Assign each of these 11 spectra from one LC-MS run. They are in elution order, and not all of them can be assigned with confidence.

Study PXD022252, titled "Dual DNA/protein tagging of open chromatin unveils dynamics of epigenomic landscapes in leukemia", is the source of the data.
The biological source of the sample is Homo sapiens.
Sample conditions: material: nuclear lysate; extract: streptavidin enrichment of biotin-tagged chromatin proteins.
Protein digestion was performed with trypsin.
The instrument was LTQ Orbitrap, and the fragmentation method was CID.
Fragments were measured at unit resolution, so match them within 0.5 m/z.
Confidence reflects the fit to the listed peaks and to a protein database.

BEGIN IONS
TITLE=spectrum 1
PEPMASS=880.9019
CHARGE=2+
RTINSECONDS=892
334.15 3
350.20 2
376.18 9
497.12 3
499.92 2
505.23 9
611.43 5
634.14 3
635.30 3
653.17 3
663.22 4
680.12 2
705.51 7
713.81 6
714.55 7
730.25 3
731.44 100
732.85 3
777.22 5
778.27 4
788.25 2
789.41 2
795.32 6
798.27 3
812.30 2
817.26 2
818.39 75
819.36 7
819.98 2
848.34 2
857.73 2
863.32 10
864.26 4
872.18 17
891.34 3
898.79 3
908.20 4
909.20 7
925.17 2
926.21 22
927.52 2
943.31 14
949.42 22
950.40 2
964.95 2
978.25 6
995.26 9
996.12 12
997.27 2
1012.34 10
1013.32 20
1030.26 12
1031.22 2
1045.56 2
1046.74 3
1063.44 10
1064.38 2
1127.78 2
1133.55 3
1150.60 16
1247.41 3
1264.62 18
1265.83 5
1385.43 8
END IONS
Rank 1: FGEYNSNMSPEEK[TMT6plex]
Probability: 0.99
Modified residues: a TMT 6/10/11-plex tag on K13 | Error: -1.9 ppm | Cleavages seen: 9 of 12 | From protein: Nucleolar protein 14 (NOP14, P78316) | Position in protein: 88-100
Fragment ions: 334.15 -> b3, 376.18 -> y1, 497.12 -> b4, 505.23 -> y2, 680.12 -> b6-18, 731.44 -> y4, 795.32 -> b7-17, 812.30 -> b7, 818.39 -> y5, 819.36 -> y5 iso1, 926.21 -> b8-17, 943.31 -> b8, 949.42 -> y6, 950.40 -> y6 iso1, 1012.34 -> b9-18, 1013.32 -> b9-17, 1030.26 -> b9, 1031.22 -> b9 iso1, 1045.56 -> y7-18, 1063.44 -> y7, 1064.38 -> y7 iso1, 1133.55 -> y8-17, 1150.60 -> y8, 1264.62 -> y9, 1385.43 -> b12

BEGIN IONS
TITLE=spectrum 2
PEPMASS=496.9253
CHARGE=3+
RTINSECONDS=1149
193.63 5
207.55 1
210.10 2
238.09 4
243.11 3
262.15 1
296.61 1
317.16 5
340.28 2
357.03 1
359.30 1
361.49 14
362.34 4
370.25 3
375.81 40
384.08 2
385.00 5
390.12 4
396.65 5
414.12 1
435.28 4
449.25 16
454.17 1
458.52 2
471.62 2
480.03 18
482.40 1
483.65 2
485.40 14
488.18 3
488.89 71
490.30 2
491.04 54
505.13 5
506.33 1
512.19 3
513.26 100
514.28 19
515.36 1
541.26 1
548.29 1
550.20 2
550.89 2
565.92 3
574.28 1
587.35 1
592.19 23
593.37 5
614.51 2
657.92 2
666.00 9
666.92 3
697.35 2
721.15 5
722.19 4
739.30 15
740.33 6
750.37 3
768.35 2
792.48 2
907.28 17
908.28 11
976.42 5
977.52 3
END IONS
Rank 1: [TMT6plex]-SPVPS[Dehydrated]AFSDQSR
Probability: 0.75
Fragment ions: 317.16 -> b1, 370.25 -> y6^2+, 375.81 -> b6^2+, 390.12 -> y3, 396.65 -> y7-18^2+, 449.25 -> b7^2+, 480.03 -> y9-18^2+ or y9-17^2+, 485.40 -> a3, 488.18 -> y4-17, 488.89 -> y9^2+, 491.04 -> p-18^3+, 505.13 -> y4, 506.33 -> y4 iso1, 513.26 -> b3, 514.28 -> b3 iso1, 592.19 -> y5, 593.37 -> y5 iso1, 739.30 -> y6, 740.33 -> y6 iso1, 750.37 -> b6, 976.42 -> y9, 977.52 -> y9 iso1

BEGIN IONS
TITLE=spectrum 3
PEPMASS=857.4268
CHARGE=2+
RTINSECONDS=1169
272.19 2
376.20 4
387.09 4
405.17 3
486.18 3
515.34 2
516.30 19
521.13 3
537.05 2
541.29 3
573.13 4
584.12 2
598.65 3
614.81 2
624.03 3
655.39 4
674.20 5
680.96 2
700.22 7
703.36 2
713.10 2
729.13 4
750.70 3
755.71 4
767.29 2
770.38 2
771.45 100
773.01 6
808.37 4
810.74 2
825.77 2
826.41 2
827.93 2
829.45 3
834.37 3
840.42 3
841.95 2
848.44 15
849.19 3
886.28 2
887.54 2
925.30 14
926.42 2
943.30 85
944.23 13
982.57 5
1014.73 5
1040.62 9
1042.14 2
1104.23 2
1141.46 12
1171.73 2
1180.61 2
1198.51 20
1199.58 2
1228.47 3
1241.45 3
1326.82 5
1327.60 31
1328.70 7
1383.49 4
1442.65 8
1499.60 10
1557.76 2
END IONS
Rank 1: [TMT6plex]-TGQPSAPGDTSVN[Deamidated]GPV
Probability: 0.98
Modified residues: a TMT 6/10/11-plex tag on the N-terminus and deamidation on N13 | Error: -1.7 ppm | Cleavages seen: 11 of 15 | From protein: Serine/threonine-protein phosphatase 6 regulatory subunit 3 (PPP6R3, Q5H9R7) | Position in protein: 858-873
Fragment ions: 272.19 -> y3, 387.09 -> y4, 486.18 -> y5, 516.30 -> b3, 573.13 -> y6, 674.20 -> y7, 700.22 -> b5, 771.45 -> b6, 840.42 -> a7, 848.44 -> p-18^2+, 925.30 -> b8, 943.30 -> y10, 944.23 -> y10 iso1, 1040.62 -> b9, 1141.46 -> b10, 1198.51 -> y13, 1199.58 -> y13 iso1, 1228.47 -> b11, 1327.60 -> b12, 1328.70 -> b12 iso1, 1383.49 -> y15, 1442.65 -> b13, 1499.60 -> b14

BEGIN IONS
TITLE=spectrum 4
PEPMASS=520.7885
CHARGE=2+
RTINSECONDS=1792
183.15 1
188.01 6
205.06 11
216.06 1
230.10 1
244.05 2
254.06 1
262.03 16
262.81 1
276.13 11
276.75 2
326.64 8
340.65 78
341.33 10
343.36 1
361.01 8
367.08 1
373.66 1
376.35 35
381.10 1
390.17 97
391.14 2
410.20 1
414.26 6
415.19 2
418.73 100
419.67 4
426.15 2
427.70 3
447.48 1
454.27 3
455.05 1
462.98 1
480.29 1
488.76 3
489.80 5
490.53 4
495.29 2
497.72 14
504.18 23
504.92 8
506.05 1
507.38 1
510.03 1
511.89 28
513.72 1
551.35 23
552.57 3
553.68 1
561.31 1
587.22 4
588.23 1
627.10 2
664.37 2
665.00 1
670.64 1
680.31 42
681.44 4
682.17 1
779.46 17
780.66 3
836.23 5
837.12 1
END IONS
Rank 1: [TMT6plex]-LAHEVGW
Probability: 0.99
Modified residues: a TMT 6/10/11-plex tag on the N-terminus | Error: -2.8 ppm | Cleavages seen: 5 of 6 | From protein: Large ribosomal subunit protein uL13 (RPL13A, P40429) | Position in protein: 141-147
Fragment ions: 188.01 -> y1-17, 205.06 -> y1, 244.05 -> y2-18, 262.03 -> y2, 340.65 -> b4^2+ or y6-18^2+, 361.01 -> y3, 390.17 -> b5^2+, 414.26 -> b2, 415.19 -> b2 iso1, 418.73 -> b6^2+, 511.89 -> p-18^2+, 551.35 -> b3, 627.10 -> y5, 680.31 -> b4, 681.44 -> b4 iso1, 779.46 -> b5, 780.66 -> b5 iso1

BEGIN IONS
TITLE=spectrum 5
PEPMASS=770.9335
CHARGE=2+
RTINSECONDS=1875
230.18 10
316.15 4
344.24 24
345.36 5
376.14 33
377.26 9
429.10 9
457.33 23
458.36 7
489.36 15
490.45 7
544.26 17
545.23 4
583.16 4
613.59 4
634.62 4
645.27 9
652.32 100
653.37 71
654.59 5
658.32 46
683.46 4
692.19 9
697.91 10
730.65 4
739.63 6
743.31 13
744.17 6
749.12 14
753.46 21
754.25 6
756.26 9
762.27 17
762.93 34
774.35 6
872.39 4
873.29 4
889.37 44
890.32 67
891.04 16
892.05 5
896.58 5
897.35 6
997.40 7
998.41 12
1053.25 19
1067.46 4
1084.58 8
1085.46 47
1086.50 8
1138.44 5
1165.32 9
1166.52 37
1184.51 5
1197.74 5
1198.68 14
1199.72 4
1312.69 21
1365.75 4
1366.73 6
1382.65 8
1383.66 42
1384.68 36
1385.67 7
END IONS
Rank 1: [TMT6plex]-NLSTEDYIK[TMT6plex]
Probability: 0.99
Modified residues: a TMT 6/10/11-plex tag on the N-terminus and a TMT 6/10/11-plex tag on K9 | Error: -1.7 ppm | Cleavages seen: 8 of 8 | From protein: THO complex subunit 2 (THOC2, Q8NI27) | Position in protein: 787-795
Fragment ions: 316.15 -> a1, 344.24 -> b1, 376.14 -> y1, 377.26 -> y1 iso1, 429.10 -> a2, 457.33 -> b2, 458.36 -> b2 iso1, 489.36 -> y2, 544.26 -> b3, 545.23 -> b3 iso1, 645.27 -> b4, 652.32 -> y3, 756.26 -> b5-18, 774.35 -> b5, 872.39 -> b6-17, 889.37 -> b6, 896.58 -> y5, 997.40 -> y6, 1067.46 -> y7-17, 1084.58 -> y7, 1165.32 -> b8, 1197.74 -> y8

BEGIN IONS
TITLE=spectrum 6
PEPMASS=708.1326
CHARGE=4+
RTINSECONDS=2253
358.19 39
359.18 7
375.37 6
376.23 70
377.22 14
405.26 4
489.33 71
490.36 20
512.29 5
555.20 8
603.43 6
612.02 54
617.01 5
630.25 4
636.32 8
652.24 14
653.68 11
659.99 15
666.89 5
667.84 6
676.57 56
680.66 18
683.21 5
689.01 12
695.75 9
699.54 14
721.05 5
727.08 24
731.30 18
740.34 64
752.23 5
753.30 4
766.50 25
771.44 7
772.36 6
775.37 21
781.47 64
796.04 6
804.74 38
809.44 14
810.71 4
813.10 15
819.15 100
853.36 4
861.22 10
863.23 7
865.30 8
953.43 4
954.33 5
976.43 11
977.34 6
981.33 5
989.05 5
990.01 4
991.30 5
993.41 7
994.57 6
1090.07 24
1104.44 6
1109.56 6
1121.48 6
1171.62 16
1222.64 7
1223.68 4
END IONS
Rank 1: [TMT6plex]-QPGPVTN[Deamidated]GQLQQPTTGAASGGYIK[TMT6plex]
Probability: 0.85
Could also be: [TMT6plex]-QPGPVTNGQ[Deamidated]LQQPTTGAASGGYIK[TMT6plex], 0.15
Modified residues: a TMT 6/10/11-plex tag on the N-terminus, deamidation on N7 and a TMT 6/10/11-plex tag on K24 | Error: -2.2 ppm | Cleavages seen: 11 of 23 | From protein: Synaptosomal-associated protein 23 (SNAP23, O00161) | Position in protein: 118-141
Fragment ions, taking the likeliest candidate: 358.19 -> b1, 376.23 -> y1, 377.22 -> y1 iso1, 489.33 -> y2, 490.36 -> y2 iso1, 512.29 -> b3, 612.02 -> b10^2+, 652.24 -> y3, 676.57 -> y12^2+, 740.34 -> y13^2+ or b12^2+, 766.50 -> y5, 781.47 -> a6, 804.74 -> y14^2+, 809.44 -> b6, 861.22 -> y15^2+, 989.05 -> b18^2+, 1109.56 -> b9, 1222.64 -> b10, 1223.68 -> b10 iso1

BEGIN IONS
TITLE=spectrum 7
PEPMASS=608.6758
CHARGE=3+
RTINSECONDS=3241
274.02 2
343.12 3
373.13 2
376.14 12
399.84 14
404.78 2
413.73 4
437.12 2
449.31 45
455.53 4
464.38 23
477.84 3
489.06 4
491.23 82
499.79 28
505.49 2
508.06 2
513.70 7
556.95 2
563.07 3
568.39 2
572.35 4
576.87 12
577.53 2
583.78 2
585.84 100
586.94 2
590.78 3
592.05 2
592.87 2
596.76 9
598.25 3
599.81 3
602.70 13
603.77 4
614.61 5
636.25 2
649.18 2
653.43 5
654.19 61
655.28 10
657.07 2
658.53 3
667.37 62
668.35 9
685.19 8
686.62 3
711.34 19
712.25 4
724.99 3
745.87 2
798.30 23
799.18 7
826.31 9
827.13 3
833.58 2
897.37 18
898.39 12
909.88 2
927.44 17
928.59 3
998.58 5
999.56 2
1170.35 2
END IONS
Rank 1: [TMT6plex]-NLEVIVTN[Deamidated]GYDK[TMT6plex]
Probability: 0.95
Modified residues: a TMT 6/10/11-plex tag on the N-terminus, deamidation on N8 and a TMT 6/10/11-plex tag on K12 | Error: -1.5 ppm | Cleavages seen: 8 of 11 | From protein: Acyl-CoA-binding domain-containing protein 5 (ACBD5, Q5T8D3) | Position in protein: 230-241
Fragment ions: 376.14 -> y1, 399.84 -> b5^2+, 413.73 -> y5^2+, 449.31 -> b6^2+, 464.38 -> y6^2+, 491.23 -> y2, 499.79 -> b7^2+, 513.70 -> y7^2+, 576.87 -> b9-18^2+, 585.84 -> b9^2+, 602.70 -> p-18^3+, 654.19 -> y3, 655.28 -> y3 iso1, 667.37 -> b10^2+, 685.19 -> b4, 711.34 -> y4, 712.25 -> y4 iso1, 724.99 -> b11^2+, 798.30 -> b5, 799.18 -> b5 iso1, 826.31 -> y5, 827.13 -> y5 iso1, 897.37 -> b6, 898.39 -> b6 iso1, 927.44 -> y6, 928.59 -> y6 iso1, 998.58 -> b7, 999.56 -> b7 iso1, 1170.35 -> b9

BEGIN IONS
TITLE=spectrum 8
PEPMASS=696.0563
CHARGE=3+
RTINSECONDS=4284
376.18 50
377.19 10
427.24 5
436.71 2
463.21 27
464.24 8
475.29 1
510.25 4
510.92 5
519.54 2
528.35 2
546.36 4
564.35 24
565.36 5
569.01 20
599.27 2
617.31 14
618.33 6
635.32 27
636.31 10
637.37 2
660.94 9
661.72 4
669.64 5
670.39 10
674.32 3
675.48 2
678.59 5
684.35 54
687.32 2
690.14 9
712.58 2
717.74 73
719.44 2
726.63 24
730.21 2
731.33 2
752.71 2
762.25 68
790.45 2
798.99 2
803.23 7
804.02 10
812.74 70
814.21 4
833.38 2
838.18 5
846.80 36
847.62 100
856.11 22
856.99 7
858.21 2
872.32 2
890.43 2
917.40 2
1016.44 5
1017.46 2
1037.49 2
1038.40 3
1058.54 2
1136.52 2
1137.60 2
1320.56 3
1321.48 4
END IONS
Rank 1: [TMT6plex]-GFQQISFVN[Deamidated]SIATSK[TMT6plex]
Probability: 0.85
Modified residues: a TMT 6/10/11-plex tag on the N-terminus, deamidation on N9 and a TMT 6/10/11-plex tag on K15 | Error: -2.0 ppm | Cleavages seen: 7 of 14 | From protein: DNA topoisomerase 2-alpha (TOP2A, P11388) | Position in protein: 307-321
Fragment ions: 376.18 -> y1, 377.19 -> y1 iso1, 463.21 -> y2, 464.24 -> y2 iso1, 510.25 -> b7-18^2+, 564.35 -> y3, 565.36 -> y3 iso1, 569.01 -> b8^2+, 617.31 -> y4-18 or b9-18^2+, 635.32 -> y4, 636.31 -> y4 iso1, 660.94 -> b10-18^2+, 726.63 -> b11^2+, 762.25 -> b12^2+, 812.74 -> b13^2+, 846.80 -> b14-18^2+, 856.11 -> b14^2+, 890.43 -> b6, 1037.49 -> b7, 1136.52 -> b8, 1320.56 -> b10-18

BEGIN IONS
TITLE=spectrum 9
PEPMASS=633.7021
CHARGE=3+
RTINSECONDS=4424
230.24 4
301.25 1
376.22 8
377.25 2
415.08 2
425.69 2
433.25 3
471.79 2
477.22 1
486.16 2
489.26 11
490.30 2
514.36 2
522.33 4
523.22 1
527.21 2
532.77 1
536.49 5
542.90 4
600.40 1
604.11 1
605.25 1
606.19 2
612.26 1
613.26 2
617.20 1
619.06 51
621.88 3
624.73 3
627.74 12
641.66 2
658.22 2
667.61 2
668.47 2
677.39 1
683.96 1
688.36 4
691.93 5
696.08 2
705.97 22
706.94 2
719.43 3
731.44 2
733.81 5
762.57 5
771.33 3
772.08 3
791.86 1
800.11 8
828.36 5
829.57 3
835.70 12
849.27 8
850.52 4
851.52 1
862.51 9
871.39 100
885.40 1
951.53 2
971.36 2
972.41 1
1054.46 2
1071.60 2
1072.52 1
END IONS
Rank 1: [TMT6plex]-ANTTAFLTPLEIK[TMT6plex] with a sodium ion in place of a proton (+21.982 Da) (unlocalised)
Probability: 0.90
From protein: CD2-associated protein (CD2AP, Q9Y5K6) | Position in protein: 558-570
Fragment ions: 376.22 -> y1, 377.25 -> y1 iso1, 415.08 -> b2, 489.26 -> y2, 490.30 -> y2 iso1, 627.74 -> p-18^3+, 688.36 -> b5, 705.97 -> b11^2+, 762.57 -> b12^2+, 800.11 -> y12^2+

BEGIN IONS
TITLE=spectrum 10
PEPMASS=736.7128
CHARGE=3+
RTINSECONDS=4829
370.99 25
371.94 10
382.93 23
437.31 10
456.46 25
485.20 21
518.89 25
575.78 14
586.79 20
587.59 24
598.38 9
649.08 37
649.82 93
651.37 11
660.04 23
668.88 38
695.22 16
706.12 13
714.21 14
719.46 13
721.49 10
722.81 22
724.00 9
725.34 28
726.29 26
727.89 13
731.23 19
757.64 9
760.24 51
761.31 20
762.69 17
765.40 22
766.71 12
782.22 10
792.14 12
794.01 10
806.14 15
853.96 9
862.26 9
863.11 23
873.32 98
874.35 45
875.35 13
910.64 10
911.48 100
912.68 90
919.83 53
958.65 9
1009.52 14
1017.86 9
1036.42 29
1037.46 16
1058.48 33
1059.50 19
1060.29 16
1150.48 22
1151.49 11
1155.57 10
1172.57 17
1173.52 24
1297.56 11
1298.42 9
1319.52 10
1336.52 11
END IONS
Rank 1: [TMT6plex]-ATENDIYNFFS[Dehydrated]PLNPVR
Probability: 0.85
Modified residues: a TMT 6/10/11-plex tag on the N-terminus and dehydration on S11 | Error: -2.2 ppm | Cleavages seen: 11 of 16
Fragment ions: 456.46 -> y8^2+, 485.20 -> y4, 575.78 -> b8^2+, 586.79 -> y10^2+, 598.38 -> y5, 649.08 -> b9^2+, 695.22 -> y6, 722.81 -> b10^2+, 725.34 -> y12^2+, 760.24 -> b5, 761.31 -> b5 iso1, 782.22 -> y13^2+, 806.14 -> b12^2+, 862.26 -> b13^2+, 873.32 -> b6, 874.35 -> b6 iso1, 911.48 -> y8, 919.83 -> b14^2+, 1036.42 -> b7, 1037.46 -> b7 iso1, 1058.48 -> y9, 1059.50 -> y9 iso1, 1150.48 -> b8, 1151.49 -> b8 iso1, 1172.57 -> y10, 1297.56 -> b9, 1298.42 -> b9 iso1

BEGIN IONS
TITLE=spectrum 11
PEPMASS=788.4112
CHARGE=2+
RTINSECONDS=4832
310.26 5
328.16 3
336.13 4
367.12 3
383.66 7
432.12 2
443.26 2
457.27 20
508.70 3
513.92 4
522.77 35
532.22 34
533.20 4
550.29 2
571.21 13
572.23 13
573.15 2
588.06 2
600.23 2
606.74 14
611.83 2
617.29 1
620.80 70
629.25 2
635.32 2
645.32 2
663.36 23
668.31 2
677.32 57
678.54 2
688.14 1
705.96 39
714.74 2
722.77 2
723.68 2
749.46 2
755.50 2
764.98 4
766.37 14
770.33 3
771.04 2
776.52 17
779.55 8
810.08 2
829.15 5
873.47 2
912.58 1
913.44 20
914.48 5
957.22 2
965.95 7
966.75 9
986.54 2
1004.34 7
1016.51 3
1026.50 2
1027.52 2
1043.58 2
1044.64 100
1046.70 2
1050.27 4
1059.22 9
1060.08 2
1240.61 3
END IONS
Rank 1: [TMT6plex]-LNDGHFMPVLGF
Probability: 0.99
Modified residues: a TMT 6/10/11-plex tag on the N-terminus | Error: -2.5 ppm | Cleavages seen: 9 of 11
Fragment ions: 336.13 -> y3, 457.27 -> b2, 522.77 -> b7^2+, 532.22 -> y5, 533.20 -> y5 iso1, 571.21 -> b8^2+, 620.80 -> b9^2+, 663.36 -> y6, 677.32 -> b10^2+, 705.96 -> b11^2+, 766.37 -> b5, 779.55 -> p-18^2+, 913.44 -> b6, 914.48 -> b6 iso1, 1004.34 -> y9, 1016.51 -> a7, 1026.50 -> b7-18, 1044.64 -> b7, 1240.61 -> b9